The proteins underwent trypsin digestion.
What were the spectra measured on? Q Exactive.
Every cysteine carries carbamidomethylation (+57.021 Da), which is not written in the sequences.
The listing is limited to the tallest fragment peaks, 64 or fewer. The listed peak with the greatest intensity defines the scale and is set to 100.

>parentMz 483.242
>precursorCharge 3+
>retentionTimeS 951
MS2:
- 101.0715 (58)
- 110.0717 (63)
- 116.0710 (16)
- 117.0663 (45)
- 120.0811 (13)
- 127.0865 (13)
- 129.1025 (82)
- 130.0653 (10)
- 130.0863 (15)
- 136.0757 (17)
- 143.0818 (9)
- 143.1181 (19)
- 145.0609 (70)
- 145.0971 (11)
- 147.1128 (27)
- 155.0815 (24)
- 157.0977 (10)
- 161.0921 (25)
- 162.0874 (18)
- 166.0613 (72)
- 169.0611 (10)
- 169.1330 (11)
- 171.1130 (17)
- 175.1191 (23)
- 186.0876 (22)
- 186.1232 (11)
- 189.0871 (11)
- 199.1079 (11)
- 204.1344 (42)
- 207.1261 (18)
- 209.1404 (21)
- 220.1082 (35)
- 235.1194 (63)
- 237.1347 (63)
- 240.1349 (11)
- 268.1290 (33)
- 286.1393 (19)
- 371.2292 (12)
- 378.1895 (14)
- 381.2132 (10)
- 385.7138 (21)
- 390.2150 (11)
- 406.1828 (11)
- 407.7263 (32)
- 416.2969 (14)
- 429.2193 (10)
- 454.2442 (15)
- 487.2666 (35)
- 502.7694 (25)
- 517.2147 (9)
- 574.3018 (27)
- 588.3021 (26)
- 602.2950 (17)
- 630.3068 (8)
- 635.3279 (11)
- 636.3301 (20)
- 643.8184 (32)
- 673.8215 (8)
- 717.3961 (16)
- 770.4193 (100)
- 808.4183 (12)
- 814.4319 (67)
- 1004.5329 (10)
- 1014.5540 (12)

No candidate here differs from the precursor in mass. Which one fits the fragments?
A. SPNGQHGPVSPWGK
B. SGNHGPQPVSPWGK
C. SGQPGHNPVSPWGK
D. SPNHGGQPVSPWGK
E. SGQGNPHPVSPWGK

Option E: SGQGNPHPVSPWGK.

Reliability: near certain
What each peak is:
| m/z | ion |
|---|---|
| 101.07 | Q immonium |
| 110.07 | H immonium |
| 117.07 | a2 |
| 129.10 | y1-18 |
| 130.09 | y1-17 |
| 145.06 | b2 |
| 147.11 | y1 |
| 186.12 | y2-18 |
| 204.13 | y2 |
| 381.21 | int. PVSP |
| 385.71 | y7^2 |
| 390.22 | y3 |
| 406.18 | int. GNPH |
| 454.24 | y8^2 |
| 487.27 | y4 |
| 502.77 | y9^2 |
| 574.30 | y5 |
| 588.30 | y11^2 |
| 643.82 | y12-17^2 |
| 770.42 | y7 |
| 1004.53 | y9 |